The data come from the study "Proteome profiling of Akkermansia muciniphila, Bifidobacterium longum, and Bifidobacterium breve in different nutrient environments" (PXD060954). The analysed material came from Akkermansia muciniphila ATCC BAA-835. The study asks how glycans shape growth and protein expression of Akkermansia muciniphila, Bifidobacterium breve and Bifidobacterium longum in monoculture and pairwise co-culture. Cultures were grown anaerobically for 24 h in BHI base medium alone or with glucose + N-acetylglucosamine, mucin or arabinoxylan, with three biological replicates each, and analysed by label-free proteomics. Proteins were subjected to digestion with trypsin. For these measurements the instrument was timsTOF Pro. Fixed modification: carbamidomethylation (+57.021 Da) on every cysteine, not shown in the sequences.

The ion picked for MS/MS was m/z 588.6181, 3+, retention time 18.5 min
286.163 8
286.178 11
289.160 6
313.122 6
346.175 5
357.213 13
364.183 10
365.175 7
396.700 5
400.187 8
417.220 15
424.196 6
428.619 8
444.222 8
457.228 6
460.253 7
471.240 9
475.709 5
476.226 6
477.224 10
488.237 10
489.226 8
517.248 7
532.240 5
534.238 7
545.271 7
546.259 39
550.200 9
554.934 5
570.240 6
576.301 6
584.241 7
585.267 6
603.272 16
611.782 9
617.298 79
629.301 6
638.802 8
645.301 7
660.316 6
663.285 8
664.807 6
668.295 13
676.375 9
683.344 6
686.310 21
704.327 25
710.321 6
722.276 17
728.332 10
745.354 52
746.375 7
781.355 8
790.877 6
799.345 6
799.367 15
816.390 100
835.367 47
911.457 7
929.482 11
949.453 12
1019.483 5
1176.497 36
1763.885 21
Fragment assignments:
286.178 b3
289.160 y2
357.213 b4
364.183 y6-H2O^2
400.187 y3-NH3
417.220 y3
546.259 y4
554.934 y15^3
585.267 b6-H2O
603.272 b6
617.298 y5
638.802 y11^2
686.310 b7-H2O
704.327 b7
728.332 y6-NH3
745.354 y6
799.367 y7-NH3
816.390 y7
835.367 b8
911.457 y8-H2O
929.482 y8
1019.483 b10
ID: TAIAMDTMIAQAEQNR
Confidence: firm
Modified residues: none; Calculated mass: 1762.8342 Da; Error: -1.0 ppm; Bond coverage: 13 of 15; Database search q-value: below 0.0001; Source protein: ATP synthase subunit alpha (atpA, B2UNX6); Residues: 172-187; Neutral mass: 1762.832 Da